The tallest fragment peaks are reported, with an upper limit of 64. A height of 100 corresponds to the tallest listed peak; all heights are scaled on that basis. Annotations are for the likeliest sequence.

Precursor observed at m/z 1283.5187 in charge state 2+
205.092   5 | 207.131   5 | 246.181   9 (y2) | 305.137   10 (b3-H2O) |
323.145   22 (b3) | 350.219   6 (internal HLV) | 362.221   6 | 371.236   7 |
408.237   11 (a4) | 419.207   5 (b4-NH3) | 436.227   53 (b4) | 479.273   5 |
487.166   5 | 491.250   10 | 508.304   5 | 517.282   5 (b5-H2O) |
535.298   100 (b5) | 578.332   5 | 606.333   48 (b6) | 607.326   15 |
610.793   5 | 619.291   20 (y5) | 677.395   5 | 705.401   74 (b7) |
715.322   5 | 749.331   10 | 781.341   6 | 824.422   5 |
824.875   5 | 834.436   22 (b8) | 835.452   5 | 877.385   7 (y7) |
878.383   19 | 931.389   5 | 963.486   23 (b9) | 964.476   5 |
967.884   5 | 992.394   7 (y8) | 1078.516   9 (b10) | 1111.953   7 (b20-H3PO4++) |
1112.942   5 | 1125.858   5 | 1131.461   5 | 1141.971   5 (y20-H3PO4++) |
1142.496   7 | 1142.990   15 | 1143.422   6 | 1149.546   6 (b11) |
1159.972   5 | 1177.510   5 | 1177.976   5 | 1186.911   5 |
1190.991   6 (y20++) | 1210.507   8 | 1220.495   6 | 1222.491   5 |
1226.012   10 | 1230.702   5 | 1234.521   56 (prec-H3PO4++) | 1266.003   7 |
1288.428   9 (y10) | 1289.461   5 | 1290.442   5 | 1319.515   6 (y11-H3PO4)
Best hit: GQHLVAVEEDAES[+79.9663]EDEEEEDVK (secure)
Modifications: phosphorylation on S13 | Mass error: -2.0 ppm | Backbone bonds with an ion: 15 of 21 | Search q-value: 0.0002 | Neutral mass: 2565.023 Da | Specificity: one end was not made by the enzyme

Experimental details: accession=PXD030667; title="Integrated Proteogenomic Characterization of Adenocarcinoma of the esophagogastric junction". Taxonomy: Homo sapiens. Digestion enzyme: trypsin. MS/MS acquired on autoflex.